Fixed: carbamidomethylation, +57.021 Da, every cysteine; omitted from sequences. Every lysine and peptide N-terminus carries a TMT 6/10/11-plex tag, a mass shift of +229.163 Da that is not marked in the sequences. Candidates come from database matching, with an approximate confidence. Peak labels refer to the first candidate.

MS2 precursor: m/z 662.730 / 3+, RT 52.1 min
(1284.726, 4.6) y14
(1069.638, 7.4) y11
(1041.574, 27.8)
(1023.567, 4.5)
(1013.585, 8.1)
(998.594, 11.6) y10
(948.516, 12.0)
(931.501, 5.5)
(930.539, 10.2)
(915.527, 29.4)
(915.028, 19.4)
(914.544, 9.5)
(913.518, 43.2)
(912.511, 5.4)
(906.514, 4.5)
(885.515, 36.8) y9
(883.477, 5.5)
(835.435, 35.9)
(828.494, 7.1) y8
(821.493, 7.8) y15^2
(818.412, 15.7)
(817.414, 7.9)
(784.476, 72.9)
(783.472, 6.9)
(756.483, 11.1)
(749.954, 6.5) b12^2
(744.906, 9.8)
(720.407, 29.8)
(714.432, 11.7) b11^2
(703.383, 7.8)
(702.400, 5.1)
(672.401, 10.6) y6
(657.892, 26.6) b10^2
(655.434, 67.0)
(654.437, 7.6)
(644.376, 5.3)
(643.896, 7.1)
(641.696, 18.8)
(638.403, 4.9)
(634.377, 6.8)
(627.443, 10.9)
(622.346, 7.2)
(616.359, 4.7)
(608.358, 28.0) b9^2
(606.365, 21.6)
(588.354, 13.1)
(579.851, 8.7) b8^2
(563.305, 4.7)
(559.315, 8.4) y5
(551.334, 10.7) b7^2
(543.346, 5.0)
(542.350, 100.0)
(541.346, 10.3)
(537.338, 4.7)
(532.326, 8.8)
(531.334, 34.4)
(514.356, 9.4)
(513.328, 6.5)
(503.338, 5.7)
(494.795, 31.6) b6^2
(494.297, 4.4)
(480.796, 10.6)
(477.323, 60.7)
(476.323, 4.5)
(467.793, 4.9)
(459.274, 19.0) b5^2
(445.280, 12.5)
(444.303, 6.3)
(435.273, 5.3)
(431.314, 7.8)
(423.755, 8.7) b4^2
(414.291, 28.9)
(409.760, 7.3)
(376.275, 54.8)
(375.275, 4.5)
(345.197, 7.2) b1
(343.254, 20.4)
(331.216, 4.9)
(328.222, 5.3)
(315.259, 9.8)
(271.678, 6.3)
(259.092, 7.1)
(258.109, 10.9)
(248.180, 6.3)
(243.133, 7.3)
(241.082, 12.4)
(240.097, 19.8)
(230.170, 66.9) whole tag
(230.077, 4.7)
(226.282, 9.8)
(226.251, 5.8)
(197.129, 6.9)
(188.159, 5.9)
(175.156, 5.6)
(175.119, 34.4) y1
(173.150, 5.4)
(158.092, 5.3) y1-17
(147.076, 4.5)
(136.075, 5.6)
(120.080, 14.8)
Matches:
- DKGSAALGGVLALAER - 0.99
Mods: only the fixed ones | Elemental formula: C81[13C]8H154N22[15N]2O26 | Matched intensity: 24% | Bonds covered: 12 of 15 | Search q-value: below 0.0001 | Protein's organism: Homo sapiens | Observed mass: 1985.168 Da

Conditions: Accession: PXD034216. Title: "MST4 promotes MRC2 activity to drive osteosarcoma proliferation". The biological material was derived from Homo sapiens. The digest was prepared with trypsin. For these measurements the instrument was Orbitrap Fusion and fragmentation was done by HCD.